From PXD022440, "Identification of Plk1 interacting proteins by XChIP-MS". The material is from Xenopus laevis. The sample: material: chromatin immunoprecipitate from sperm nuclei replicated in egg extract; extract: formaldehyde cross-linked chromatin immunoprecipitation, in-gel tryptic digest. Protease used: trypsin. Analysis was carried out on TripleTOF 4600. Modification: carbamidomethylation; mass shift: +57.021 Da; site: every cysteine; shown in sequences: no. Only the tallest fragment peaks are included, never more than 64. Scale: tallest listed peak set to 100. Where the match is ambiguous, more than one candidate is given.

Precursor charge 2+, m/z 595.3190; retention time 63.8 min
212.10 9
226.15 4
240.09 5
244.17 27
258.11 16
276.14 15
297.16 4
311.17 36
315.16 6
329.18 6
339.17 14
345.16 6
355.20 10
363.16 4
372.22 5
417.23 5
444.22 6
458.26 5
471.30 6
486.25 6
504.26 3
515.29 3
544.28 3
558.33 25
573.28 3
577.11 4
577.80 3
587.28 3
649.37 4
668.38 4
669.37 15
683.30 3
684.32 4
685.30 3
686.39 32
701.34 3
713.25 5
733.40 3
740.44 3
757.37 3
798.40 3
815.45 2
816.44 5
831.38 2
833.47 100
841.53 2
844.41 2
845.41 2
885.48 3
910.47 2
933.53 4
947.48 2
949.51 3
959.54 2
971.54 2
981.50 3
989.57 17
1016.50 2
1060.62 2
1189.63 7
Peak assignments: {"y2": 244.17, "y3": 372.22, "y4": 471.30, "y5": 558.33, "y6": 686.39, "y7": 833.47, "y7++": 417.23, "y9": 989.57, "b3": 258.11, "b5": 504.26, "y3-NH3": 355.20, "y6-H2O": 668.38, "y6-NH3": 669.37, "y7-H2O": 815.45, "y7-NH3": 816.44, "y8-NH3++": 458.26, "y9-H2O": 971.54, "b4-H2O": 339.17, "b7-H2O": 701.34, "prec": 1189.63, "FQ internal": 276.14}
Proposed peptide: EAGVFQSVQPK, near certain, 99%
Modifications: none
Explained intensity: 65%
Backbone bonds with an ion: 8 of 10
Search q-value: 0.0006
Measured neutral mass: 1188.623 Da
Residues the ladder does not order: E1-A2, P10-K11